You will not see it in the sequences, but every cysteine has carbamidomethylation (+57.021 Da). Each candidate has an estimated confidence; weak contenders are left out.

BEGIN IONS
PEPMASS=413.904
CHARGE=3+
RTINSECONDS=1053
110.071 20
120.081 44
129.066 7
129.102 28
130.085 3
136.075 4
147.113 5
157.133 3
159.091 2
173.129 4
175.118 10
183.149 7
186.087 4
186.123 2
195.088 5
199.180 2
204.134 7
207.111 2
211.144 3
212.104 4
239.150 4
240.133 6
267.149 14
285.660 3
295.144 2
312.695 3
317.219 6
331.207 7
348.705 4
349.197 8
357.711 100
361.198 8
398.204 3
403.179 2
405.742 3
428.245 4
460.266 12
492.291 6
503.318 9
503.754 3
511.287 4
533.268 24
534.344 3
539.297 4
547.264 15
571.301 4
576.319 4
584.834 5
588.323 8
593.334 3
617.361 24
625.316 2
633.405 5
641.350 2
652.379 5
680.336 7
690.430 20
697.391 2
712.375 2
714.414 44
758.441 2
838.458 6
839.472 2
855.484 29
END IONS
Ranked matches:
1. AGQKPGLQVWR: firm, 99%
PTMs: none | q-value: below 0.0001 | Stretches of unproven order: none
Interpreted peaks:
129.066	b2
159.091	Imm-W
175.118	y1
361.198	y2
428.245	y7(2+)
460.266	y3
492.291	y8(2+)
539.297	b6
571.301	y4-NH3
576.319	y10-NH3(2+)
584.834	y10(2+)
588.323	y4
652.379	b7
758.441	y6
838.458	y7-NH3
855.484	y7

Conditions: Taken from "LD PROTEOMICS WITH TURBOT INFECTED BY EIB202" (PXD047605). Sample source (organism): Scophthalmus maximus. Cleaved with trypsin. Instrument: Q Exactive HF, HCD.